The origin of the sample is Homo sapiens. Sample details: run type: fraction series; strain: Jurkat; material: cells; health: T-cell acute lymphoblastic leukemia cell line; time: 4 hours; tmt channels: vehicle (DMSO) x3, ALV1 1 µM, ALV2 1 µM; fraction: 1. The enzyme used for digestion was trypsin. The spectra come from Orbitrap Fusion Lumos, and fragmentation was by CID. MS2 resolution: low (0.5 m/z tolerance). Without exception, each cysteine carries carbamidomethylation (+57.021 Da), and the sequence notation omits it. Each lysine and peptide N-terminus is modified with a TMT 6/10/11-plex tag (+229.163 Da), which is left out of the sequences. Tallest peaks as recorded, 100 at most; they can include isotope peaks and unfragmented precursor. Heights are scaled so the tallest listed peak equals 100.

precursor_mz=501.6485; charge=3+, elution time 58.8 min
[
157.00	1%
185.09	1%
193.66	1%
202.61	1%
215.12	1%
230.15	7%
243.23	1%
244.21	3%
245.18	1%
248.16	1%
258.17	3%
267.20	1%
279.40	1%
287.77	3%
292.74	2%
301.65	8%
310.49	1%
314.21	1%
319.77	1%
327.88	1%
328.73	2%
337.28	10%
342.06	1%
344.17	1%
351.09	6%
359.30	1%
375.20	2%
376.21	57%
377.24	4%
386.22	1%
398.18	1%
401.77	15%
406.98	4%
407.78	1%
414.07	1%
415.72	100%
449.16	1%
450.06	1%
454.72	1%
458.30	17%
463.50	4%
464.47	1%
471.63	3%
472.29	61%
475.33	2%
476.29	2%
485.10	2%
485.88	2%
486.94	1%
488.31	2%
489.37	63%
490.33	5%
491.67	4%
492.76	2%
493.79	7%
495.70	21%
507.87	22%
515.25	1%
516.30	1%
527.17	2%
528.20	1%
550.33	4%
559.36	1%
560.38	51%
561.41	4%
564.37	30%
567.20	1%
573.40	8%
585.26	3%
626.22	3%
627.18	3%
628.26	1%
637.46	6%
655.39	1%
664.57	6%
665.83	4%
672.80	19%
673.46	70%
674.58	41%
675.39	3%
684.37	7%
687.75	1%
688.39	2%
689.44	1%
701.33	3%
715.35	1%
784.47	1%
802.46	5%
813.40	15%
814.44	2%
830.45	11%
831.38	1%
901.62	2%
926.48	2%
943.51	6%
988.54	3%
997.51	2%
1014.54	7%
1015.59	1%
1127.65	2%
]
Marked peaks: 376.21: y1 | 489.37: y2 | 560.38: y3 | 673.46: y4 | 337.28: y4++ | 802.46: y5 | 401.77: y5++ | 988.54: y7 | 258.17: b2++ | 301.65: b3++ | 701.33: b4 | 351.09: b4++ | 830.45: b5 | 415.72: b5++ | 943.51: b6 | 472.29: b6++ | 1014.54: b7 | 507.87: b7++ | 1127.65: b8 | 564.37: b8++ | 485.88: y7-H2O++ | 550.33: y8-H2O++ | 585.26: b3-NH3 | 684.37: b4-NH3 | 813.40: b5-NH3 | 926.48: b6-NH3 | 495.70: prec-H2O+++ | 377.24: y1 isotope | 490.33: y2 isotope | 561.41: y3 isotope | 814.44: b5-NH3 isotope | 831.38: b5 isotope | 1015.59: b7 isotope
Proposed sequence: RESVELALK [99%]
Molecular formula: C61[13C]8H121N15[15N]2O19
Monoisotopic mass: 1501.9234 Da
Error: +0.2 ppm
Explained intensity: 75%
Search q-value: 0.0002
From protein: 17S U2 SnRNP complex component HTATSF1 (HTATSF1, O43719)
Species: Homo sapiens
Neutral mass: 1501.924 Da
Order taken from the database: R1-E2